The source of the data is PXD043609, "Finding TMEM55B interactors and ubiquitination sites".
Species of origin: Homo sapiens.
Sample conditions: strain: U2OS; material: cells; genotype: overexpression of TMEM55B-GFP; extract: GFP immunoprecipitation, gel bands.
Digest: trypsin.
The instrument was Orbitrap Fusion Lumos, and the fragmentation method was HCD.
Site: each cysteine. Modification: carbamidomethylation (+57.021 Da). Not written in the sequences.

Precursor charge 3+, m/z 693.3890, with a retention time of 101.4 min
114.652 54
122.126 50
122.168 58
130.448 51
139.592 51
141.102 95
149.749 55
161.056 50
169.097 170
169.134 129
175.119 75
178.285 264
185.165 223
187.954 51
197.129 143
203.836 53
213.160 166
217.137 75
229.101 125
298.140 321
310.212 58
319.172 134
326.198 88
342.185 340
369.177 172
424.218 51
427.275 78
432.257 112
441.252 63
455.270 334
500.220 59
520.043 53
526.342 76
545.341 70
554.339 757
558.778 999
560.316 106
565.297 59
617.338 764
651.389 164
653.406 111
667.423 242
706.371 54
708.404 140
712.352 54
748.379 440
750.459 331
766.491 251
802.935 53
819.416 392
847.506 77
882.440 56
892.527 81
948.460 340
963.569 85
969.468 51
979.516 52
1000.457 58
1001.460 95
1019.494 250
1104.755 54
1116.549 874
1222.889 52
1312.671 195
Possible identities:
1) VLPMLLVPVPAEAMGQLGSR (very strong, 99%)
Modifications: none
Error: +1.1 ppm
Matched intensity: 78%
Species: Homo sapiens
Measured neutral mass: 2077.145 Da
Order not shown by the fragments: V1-L2, P8-V9, G18-S19
Assigned peaks: PA-CO internal at 141.102, PA internal at 169.097, VP-CO internal at 169.134, y1+ at 175.119, a2+ at 185.165, VP internal at 197.129, b2+ at 213.160, PM internal at 229.101, PAE internal at 298.140, b3+ at 310.212, y3+ at 319.172, LPM internal at 342.185, PAEA internal at 369.177, y4+ at 432.257, b4+ at 441.252, LPML internal at 455.270, PAEAM internal at 500.220, a5+ at 526.342, b5+ at 554.339, y11++ at 558.778, y5+ at 560.316, PVPAEA internal at 565.297, y6+ at 617.338, PMLLVP internal at 651.389, b6+ at 667.423, y14++ at 706.371, y7+ at 748.379, b7+ at 766.491, y8+ at 819.416, y9+ at 948.460, y10+ at 1019.494, y11+ at 1116.549, y13+ at 1312.671